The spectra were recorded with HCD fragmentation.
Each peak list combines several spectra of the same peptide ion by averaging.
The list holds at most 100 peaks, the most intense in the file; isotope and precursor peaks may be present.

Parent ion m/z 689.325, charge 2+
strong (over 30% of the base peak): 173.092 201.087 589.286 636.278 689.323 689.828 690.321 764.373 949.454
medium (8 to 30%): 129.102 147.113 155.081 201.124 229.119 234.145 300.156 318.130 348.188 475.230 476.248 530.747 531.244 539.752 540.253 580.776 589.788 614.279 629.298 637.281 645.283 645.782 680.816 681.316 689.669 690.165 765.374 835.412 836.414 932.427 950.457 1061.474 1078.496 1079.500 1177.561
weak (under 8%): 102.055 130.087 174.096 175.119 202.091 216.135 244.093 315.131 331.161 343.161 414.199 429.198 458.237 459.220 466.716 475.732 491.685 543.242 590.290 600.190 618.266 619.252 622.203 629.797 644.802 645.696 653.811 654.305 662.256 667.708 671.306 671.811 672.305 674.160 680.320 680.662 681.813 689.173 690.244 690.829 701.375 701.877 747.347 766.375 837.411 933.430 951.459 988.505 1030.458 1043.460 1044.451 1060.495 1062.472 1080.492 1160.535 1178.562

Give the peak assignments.
147.113: y1
234.145: y2
348.188: y3
476.248: y4
636.278: y5
764.373: y6
835.412: y7
949.454: y8
475.230: y8++
1078.496: y9
539.752: y9++
1177.561: y10
589.286: y10++
653.811: y11++
201.087: b2
300.156: b3
429.198: b4
543.242: b5
614.279: b6
1030.458: b9
129.102: y1-H2O
130.087: y1-NH3
216.135: y2-H2O
331.161: y3-NH3
458.237: y4-H2O
459.220: y4-NH3
618.266: y5-H2O
619.252: y5-NH3
747.347: y6-NH3
932.427: y8-NH3
466.716: y8-NH3++
1060.495: y9-H2O
1061.474: y9-NH3
530.747: y9-H2O++
531.244: y9-NH3++
1160.535: y10-NH3
580.776: y10-NH3++
644.802: y11-H2O++
173.092: a2
680.320: prec-H2O++
680.816: prec-NH3++
689.323: prec++
201.124: int(EV-CO)
229.119: int(EV)
244.093: int(EN)
315.131: int(ENA)
343.161: int(VEN)
414.199: int(VENA)
102.055: imm E
174.096: a2 iso1
202.091: b2 iso1
475.732: y8++ iso1
540.253: y9++ iso1
589.788: y10++ iso1
590.290: y10++ iso2
637.281: y5 iso1
654.305: y11++ iso1
681.316: prec-NH3++ iso1
681.813: prec-NH3++ iso2
689.828: prec++ iso1
690.321: prec++ iso2
690.829: prec++ iso3
765.374: y6 iso1
766.375: y6 iso2
836.414: y7 iso1
837.411: y7 iso2
933.430: y8-NH3 iso1
950.457: y8 iso1
951.459: y8 iso2
1062.472: y9-NH3 iso1
1079.500: y9 iso1
1080.492: y9 iso2
1178.562: y10 iso1

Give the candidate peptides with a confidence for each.
* AEVENAKC(cam)QNSK: firm

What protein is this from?
Keratin, type II cuticular Hb3 (KRT83, P78385), residues 339 to 350; number of other genes with the same peptide: 3.

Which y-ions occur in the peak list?
y1, y2, y3, y4, y5, y6, y7, y8, y9, y10 and y11.